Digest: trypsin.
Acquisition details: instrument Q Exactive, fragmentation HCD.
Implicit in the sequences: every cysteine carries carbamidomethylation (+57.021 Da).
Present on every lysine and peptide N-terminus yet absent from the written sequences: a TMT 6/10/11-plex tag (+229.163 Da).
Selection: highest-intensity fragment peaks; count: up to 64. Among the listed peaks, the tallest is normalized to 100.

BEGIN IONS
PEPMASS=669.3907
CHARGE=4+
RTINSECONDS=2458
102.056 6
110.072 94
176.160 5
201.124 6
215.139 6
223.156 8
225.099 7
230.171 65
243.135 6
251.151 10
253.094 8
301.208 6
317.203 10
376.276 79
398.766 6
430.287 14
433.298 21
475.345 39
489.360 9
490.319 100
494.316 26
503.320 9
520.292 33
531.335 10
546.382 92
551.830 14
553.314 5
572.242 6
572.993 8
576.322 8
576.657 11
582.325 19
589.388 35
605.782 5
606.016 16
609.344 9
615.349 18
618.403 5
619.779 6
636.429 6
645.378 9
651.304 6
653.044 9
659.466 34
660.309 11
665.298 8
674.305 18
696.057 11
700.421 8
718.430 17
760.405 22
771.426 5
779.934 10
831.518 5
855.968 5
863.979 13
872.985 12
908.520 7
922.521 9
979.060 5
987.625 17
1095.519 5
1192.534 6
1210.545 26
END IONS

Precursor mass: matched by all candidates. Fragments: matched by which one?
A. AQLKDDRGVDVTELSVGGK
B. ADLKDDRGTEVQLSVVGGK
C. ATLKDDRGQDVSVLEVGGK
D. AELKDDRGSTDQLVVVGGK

Answer: C

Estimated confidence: 0.99
Peak annotations:
376.276 → y1
433.298 → y2
490.319 → y3
589.388 → y4
718.430 → y5
831.518 → y6
301.208 → b1
987.625 → b5
494.316 → b5^2
551.830 → b6^2
779.934 → b10^2
520.292 → b10^3
553.314 → b11^3
872.985 → b12^2
582.325 → b12^3
922.521 → b13^2
615.349 → b13^3
979.060 → b14^2
653.044 → b14^3
696.057 → b15^3
700.421 → y5-H2O
771.426 → b10-NH3^2
863.979 → b12-H2O^2
215.139 → internal-TL
243.135 → internal-LE
102.056 → imm. E
230.171 → intact tag